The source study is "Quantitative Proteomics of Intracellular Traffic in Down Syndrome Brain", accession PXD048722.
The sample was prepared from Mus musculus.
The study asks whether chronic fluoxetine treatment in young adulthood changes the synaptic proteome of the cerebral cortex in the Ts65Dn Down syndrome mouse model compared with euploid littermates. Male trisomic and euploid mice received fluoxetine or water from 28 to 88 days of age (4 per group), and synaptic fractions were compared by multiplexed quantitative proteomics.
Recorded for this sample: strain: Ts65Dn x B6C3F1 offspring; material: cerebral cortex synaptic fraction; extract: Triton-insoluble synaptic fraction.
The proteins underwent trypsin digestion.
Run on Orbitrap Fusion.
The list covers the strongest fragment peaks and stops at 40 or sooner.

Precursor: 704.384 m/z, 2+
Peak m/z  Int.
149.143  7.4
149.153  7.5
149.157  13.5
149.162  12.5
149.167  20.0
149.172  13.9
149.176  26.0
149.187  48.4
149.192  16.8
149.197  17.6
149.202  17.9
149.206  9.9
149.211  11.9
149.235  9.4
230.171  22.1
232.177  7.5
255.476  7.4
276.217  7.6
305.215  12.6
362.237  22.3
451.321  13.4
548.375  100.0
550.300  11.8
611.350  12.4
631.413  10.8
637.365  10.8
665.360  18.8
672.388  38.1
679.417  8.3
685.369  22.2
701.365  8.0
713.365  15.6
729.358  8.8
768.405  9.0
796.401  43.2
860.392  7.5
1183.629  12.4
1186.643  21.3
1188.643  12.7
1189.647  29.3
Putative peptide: (tmtpro)-GMGYM(ox)PK(tmtpro)
Conf.: medium, 65%
Next best: (tmtpro)-GM(ox)GYMPK(tmtpro) - very low, 35%
Too few site-determining ions to place the modification firmly.
Fragment assignments under the best match:
305.215  whole tag
362.237  b1
451.321  y1
548.375  y2
550.300  b3
631.413  y3-CH4SO
672.388  prec-CH4SO^2+
685.369  a4
713.365  b4
796.401  b5-CH4SO
860.392  b5